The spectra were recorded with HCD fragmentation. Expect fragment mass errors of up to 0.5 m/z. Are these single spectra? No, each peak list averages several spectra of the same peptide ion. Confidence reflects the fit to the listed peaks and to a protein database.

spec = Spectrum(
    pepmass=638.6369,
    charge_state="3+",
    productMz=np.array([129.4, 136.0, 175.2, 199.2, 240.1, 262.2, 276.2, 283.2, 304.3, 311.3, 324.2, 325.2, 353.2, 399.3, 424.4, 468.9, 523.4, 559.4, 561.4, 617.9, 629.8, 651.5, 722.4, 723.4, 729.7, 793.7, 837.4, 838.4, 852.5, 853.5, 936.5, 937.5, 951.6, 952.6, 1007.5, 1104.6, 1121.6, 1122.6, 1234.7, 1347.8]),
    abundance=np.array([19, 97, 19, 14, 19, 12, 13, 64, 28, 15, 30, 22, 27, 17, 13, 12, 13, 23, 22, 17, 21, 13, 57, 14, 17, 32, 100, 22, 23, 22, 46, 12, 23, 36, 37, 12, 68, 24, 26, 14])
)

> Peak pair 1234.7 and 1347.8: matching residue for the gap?
The interval measures 113.1 and matches leucine or isoleucine (L/I), residue mass 113.1.

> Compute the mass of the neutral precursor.
Taking the proton mass 1.00728 off the m/z and then multiplying by 3 gives 1912.889 Da.

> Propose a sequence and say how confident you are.
YFQQLINAVDYC[Carbamidomethyl]HSR
Estimated probability: 99%

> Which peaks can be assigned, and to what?
175.2 -> y1 | 262.2 -> y2 | 399.3 -> y3 | 559.4 -> y4 | 722.4 -> y5 | 837.4 -> y6 | 936.5 -> y7 | 468.9 -> y7++ | 1007.5 -> y8 | 1121.6 -> y9 | 561.4 -> y9++ | 1234.7 -> y10 | 617.9 -> y10++ | 1347.8 -> y11 | 311.3 -> b2 | 283.2 -> a2 | 793.7 -> y13-H2O++ or b6 | 136.0 -> Imm-Y | 723.4 -> y5 isotope | 838.4 -> y6 isotope | 937.5 -> y7 isotope | 1122.6 -> y9 isotope